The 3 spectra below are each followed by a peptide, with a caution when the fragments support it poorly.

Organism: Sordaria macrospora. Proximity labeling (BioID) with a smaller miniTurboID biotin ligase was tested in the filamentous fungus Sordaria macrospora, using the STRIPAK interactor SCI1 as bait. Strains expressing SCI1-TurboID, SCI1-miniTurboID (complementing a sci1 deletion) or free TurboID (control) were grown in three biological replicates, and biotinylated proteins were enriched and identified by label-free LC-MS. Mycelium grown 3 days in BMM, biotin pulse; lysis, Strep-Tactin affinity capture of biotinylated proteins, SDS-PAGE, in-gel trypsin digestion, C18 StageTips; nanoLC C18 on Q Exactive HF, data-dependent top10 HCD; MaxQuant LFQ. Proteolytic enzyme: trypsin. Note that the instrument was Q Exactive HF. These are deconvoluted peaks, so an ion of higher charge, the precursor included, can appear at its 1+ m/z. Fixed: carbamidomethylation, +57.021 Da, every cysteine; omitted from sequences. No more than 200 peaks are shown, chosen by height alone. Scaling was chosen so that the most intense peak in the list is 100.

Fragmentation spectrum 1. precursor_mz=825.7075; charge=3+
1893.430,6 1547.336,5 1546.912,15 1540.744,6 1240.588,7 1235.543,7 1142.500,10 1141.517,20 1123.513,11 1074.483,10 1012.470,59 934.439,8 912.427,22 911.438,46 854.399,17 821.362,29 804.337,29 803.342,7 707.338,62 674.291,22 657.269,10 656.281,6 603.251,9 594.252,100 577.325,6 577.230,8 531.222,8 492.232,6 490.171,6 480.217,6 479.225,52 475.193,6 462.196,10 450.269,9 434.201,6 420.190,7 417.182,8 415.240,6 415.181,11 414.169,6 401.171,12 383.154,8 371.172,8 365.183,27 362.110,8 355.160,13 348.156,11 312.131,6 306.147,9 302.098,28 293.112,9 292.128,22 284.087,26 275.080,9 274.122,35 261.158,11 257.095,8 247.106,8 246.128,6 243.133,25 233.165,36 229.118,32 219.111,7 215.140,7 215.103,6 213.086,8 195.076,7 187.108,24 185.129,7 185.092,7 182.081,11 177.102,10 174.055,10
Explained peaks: 365.183: y2 +W[Dioxidation]K; 479.225: y3 +N; 594.252: y4 +D; 707.338: y5 +I; 854.399: y6 +F; 911.438: y7 +G; 1012.470: y8 +T; 1141.517: y9 +E; 1240.588: y10 +V; 274.122: b2 +LC; 475.193: b4 +NS; 603.251: b5 +Q; 674.291: b6 +A; 821.362: b7 +F; 934.439: b8 +I; 1235.543: b11 +EGD; 348.156: y2-NH3; 462.196: y3-NH3; 577.230: y4-NH3; 1123.513: y9-H2O; 656.281: b6-H2O; 657.269: b6-NH3; 803.342: b7-H2O; 804.337: b7-NH3; 246.128: a2; 187.108: internal DV-CO; 215.103: internal DV; 215.140: internal IE-CO; 219.111: internal AF; 229.118: internal VE; 233.165: internal FI-CO; 243.133: internal IE; 261.158: internal FI; 275.080: internal CN; 284.087: internal EGD-H2O; 302.098: internal EGD; 306.147: internal TGF; 362.110: internal CNS; 415.181: internal IEGD; 434.201: internal SQAF; 490.171: internal CNSQ
Candidates:
#1 LCNSQAFIEGDVETGFIDNW[Dioxidation]K [highly likely]
Precursor error: -2.2 ppm; Measured neutral mass: 2474.101 Da

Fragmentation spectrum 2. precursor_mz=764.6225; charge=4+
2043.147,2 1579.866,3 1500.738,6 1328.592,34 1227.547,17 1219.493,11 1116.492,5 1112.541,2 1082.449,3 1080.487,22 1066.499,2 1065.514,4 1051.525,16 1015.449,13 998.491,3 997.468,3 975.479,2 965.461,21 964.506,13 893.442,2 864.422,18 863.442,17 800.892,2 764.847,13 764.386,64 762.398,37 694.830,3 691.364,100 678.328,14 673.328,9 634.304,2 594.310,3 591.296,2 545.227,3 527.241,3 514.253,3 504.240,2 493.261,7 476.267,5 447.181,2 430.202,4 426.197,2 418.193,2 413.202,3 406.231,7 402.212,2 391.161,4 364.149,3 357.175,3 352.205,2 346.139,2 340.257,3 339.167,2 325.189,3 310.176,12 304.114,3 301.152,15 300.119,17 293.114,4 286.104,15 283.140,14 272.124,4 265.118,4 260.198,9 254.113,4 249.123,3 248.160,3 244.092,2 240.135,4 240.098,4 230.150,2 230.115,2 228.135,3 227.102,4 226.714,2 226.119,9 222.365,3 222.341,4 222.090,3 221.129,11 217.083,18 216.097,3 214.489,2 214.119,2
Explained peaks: 248.160: y2 +TK; 406.231: y4 +SA; 493.261: y5 +S; 594.310: y6 +T; 691.364: y7 +P; 762.398: y8 +A; 863.442: y9 +T; 964.506: y10 +T; 1051.525: y11 +S; 430.202: b4; 545.227: b5 +D; 673.328: b6 +K; 1500.738: b13; 240.135: b2-H2O; 230.150: a2; 286.104: internal SES-H2O; 304.114: internal SES; 325.189: internal PQV; 339.167: internal ENI-H2O; 357.175: internal ENI; 391.161: internal FEN
Candidates:
#1 KEGDDKPQVFENIVSESTSTTAPTSSATK selected as M+1 [about even]
#2 KEGDDKPQ[Deamidated]VFENIVSESTSTTAPTSSATK [less likely]
#3 KEGDDKPQVFEN[Deamidated]IVSESTSTTAPTSSATK [less likely]
Measured neutral mass: 3054.461 Da (M+1 peak)

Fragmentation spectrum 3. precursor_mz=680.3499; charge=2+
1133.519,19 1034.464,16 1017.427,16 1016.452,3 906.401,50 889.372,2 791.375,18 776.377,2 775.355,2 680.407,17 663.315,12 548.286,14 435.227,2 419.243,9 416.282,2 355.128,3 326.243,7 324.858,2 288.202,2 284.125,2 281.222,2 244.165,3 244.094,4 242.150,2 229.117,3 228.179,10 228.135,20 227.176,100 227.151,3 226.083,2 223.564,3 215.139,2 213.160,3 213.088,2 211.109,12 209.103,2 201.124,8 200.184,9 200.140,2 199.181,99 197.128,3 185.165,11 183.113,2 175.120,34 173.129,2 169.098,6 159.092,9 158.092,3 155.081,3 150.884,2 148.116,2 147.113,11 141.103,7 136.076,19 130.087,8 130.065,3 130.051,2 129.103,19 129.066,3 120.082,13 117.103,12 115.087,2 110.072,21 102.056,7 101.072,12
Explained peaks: 175.120: y1 +R; 288.202: y2 +I; 419.243: y3 +M; 548.286: y4 +E; 663.315: y5 +D; 791.375: y6 +Q; 906.401: y7 +N[Deamidated]; 1034.464: y8 +Q; 1133.519: y9 +V; 227.176: b2 +LL; 326.243: b3 +V; 158.092: y1-NH3; 889.372: y7-NH3; 1016.452: y8-H2O; 1017.427: y8-NH3; 199.181: a2; 185.165: internal LV-CO; 200.140: internal VQ-CO; 213.160: internal LV; 228.135: internal VQ; 244.094: internal QN[Deamidated]; 101.072: Q immonium; 102.056: E immonium; 200.184: a2 iso1; 228.179: b2 iso1
Candidates:
#1 LLVQN[Deamidated]QDEMIR [almost certain]
Precursor error: -0.8 ppm; Measured neutral mass: 1358.685 Da